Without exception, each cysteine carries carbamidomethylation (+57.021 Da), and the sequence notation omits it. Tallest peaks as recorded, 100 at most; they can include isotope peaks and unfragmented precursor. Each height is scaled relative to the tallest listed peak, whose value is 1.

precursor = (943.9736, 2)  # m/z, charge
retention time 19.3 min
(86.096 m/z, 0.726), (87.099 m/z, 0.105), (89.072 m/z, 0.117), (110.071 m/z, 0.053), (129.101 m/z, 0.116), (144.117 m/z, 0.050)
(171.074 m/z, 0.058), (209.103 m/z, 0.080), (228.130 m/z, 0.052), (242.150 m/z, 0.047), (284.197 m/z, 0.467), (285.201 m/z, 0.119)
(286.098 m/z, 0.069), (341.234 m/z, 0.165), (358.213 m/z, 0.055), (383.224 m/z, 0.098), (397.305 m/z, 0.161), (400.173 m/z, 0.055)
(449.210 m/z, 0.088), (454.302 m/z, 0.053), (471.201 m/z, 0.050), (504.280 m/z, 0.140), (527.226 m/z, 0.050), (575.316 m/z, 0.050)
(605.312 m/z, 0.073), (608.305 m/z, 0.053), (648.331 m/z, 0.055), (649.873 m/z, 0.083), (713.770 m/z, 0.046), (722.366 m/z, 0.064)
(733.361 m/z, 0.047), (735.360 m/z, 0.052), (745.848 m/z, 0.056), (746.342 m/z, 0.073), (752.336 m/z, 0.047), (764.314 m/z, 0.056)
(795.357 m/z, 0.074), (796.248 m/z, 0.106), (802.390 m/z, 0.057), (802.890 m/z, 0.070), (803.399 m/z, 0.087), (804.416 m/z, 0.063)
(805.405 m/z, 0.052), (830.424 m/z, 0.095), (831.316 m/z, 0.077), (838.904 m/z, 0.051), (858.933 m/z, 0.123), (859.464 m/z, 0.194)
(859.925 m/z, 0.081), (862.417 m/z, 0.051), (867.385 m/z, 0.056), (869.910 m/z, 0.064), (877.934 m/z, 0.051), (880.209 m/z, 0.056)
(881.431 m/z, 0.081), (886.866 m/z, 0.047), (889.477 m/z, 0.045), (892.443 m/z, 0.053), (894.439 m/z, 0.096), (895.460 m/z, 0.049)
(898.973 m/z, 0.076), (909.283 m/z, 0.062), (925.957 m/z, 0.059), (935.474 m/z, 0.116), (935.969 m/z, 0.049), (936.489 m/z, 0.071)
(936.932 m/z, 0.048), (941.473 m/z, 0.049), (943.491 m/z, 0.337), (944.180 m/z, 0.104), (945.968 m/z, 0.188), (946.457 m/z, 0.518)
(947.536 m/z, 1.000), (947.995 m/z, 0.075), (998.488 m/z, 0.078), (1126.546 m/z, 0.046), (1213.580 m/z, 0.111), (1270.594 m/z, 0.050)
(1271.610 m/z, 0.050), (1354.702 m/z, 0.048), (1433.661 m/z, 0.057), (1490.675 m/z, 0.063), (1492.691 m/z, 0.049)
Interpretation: VAIIGYGSQGHAQACNLK
Match confidence: secure
Other candidates: none found
PTMs: only the fixed ones
Molecular formula: C81H131N25O25S
Precursor error: -7.5 ppm
Backbone bonds with an ion: 13 of 17
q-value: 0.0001
Taxon: Pseudomonas taiwanensis
Stretches of unproven order: A14-K18
Identified fragments: [(86.096, "immonium L/I"), (284.197, "b3"), (858.933, "y16++"), (285.201, "b3 13C"), (129.101, "y1-H2O"), (935.474, "precursor-NH3++"), (1213.580, "y11"), (87.099, "immonium L/I 13C"), (894.439, "y17++"), (803.399, "y15++ 13C2"), (998.488, "y9"), (605.312, "y5"), (802.890, "y15++ 13C"), (1490.675, "y14"), (804.416, "y7"), (1433.661, "y13"), (802.390, "y15++"), (745.848, "y14++"), (110.071, "immonium H"), (454.302, "b5"), (862.417, "b17-NH3++"), (1270.594, "y12"), (941.473, "y8"), (935.969, "precursor-NH3++ 13C"), (733.361, "y6"), (1126.546, "y10"), (889.477, "b9")]

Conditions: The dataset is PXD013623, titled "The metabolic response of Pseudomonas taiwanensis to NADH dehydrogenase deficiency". The sample is from Pseudomonas taiwanensis. The sample: strain: VLB120; material: cells. Protease for the digest: trypsin. Instrument for these spectra: 6550 iFunnel Q-TOF LC/MS.